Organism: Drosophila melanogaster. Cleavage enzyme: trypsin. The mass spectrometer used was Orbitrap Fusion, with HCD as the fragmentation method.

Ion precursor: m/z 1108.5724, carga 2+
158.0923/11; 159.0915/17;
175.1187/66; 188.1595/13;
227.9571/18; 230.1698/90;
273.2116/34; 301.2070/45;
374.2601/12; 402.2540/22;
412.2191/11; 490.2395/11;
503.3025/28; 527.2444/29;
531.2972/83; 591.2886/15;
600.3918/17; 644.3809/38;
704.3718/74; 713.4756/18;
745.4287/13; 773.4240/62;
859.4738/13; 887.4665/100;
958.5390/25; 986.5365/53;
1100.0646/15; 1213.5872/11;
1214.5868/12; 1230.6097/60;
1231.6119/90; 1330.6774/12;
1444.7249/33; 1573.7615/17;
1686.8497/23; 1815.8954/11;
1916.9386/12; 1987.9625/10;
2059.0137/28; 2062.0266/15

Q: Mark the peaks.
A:
  175.1187 y1 +R
  490.2395 y3 +WE
  591.2886 y4 +T
  704.3718 y5 +I
  1230.6097 y10
  301.2070 b1 +[+229.1629]-A
  402.2540 b2 +T
  531.2972 b3 +E
  644.3809 b4 +L
  773.4240 b5 +E
  887.4665 b6 +N
  986.5365 b7 +V
  158.0923 y1-17
  1213.5872 y10-17
  273.2116 a1
  374.2601 a2
  503.3025 a3
  745.4287 a5
  859.4738 a6
  958.5390 a7
  1100.0646 p-17(2+)
  412.2191 int(PSLN)
  527.2444 int(PSLND)
  159.0915 immonium W
  230.1698 whole tag
  1214.5868 y10-17 isotope
  1231.6119 y10 isotope

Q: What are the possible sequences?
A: [+229.1629]-ATELENVPSLNDITWER [near certain]

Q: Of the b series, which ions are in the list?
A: b1, b2, b3, b4, b5, b6 and b7.

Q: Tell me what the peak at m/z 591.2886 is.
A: m/z 591.2886 is labelled y4, which refers to the last 4 residues (TWER), charge 1+.